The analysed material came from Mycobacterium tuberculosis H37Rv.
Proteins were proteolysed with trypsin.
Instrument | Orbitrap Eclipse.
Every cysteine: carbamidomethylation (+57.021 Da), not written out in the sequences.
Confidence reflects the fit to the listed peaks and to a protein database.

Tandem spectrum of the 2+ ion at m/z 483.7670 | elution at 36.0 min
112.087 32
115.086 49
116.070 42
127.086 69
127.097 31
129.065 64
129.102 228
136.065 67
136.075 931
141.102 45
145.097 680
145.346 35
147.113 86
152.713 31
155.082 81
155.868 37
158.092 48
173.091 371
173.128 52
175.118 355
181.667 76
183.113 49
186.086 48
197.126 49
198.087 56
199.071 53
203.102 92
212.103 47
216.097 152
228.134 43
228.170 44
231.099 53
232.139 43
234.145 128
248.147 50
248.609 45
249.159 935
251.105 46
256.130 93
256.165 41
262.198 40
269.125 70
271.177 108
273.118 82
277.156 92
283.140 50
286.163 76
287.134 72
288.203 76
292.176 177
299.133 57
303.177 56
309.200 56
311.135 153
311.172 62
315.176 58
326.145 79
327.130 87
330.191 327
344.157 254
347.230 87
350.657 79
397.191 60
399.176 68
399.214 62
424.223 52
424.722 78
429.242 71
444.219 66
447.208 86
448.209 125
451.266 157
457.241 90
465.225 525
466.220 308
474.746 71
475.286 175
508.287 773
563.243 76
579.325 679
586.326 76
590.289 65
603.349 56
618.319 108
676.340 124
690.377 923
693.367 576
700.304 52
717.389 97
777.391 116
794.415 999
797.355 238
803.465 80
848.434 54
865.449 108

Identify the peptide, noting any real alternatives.
YISQGAISK
Estimated probability: 99%

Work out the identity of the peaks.
129.102 is y1-H2O+, 136.075 is immonium Y, 147.113 is y1+, 234.145 is y2+, 249.159 is a2+, 273.118 is int SQG, 277.156 is b2+, 344.157 is int SQGA, 347.230 is y3+, 475.286 is y5+, 586.326 is y6-NH3+, 603.349 is y6+, 690.377 is y7+, 803.465 is y8+
Looks chimeric with: TATNAGYLR [z=2] - 173.091 is b2+, 175.118 is y1+, 288.203 is y2+, 451.266 is y3+, 508.287 is y4+, 579.325 is y5+, 693.367 is y6+, 794.415 is y7+